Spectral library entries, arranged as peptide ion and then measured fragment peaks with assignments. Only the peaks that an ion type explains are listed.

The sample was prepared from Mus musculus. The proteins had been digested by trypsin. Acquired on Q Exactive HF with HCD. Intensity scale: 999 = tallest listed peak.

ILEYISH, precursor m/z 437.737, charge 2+
761.388 = 80 <y6>; 648.299 = 148 <y5>; 630.288 = 107 <y5-H2O>; 519.254 = 72 <y4>;
406.198 = 121 <internal LEY>; 356.192 = 103 <y3>; 293.113 = 149 <internal EY>; 265.118 = 125 <internal EY-CO>;
243.133 = 194 <internal LE>; 243.109 = 939 <y2>; 227.176 = 172 <b2>; 225.098 = 449 <y2-H2O>;
215.139 = 189 <internal LE-CO>; 201.123 = 139 <internal IS>; 199.180 = 833 <a2>; 173.128 = 128 <internal IS-CO>;
156.077 = 999 <y1>; 136.076 = 352 <imm(Y)>
Conf.: very high, 99%

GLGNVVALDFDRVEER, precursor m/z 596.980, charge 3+
1048.478 = 64 <y8-NH3>; 809.914 = 416 <y14 2+>; 801.407 = 85 <y14-NH3 2+>; 781.396 = 90 <y13 2+>;
724.382 = 182 <y12 2+>; 674.846 = 746 <y11 2+>; 625.312 = 421 <y10 2+>; 589.793 = 133 <y9 2+>;
532.272 = 64 <y4>; 475.738 = 356 <y7 2+>; 441.246 = 61 <b5>; 424.219 = 99 <b5-NH3>;
344.690 = 222 <y5 2+>; 342.176 = 85 <b4>; 325.150 = 63 <b4-NH3>; 304.161 = 484 <y2>;
271.141 = 127 <internal GNV>; 229.118 = 67 <internal LD>; 228.134 = 66 <b3>; 201.123 = 119 <internal LD-CO>;
175.119 = 368 <y1>; 172.072 = 172 <internal GN>; 171.113 = 288 <b2>; 143.118 = 999 <a2>;
120.081 = 689 <imm(F)>
Conf.: very high, 99%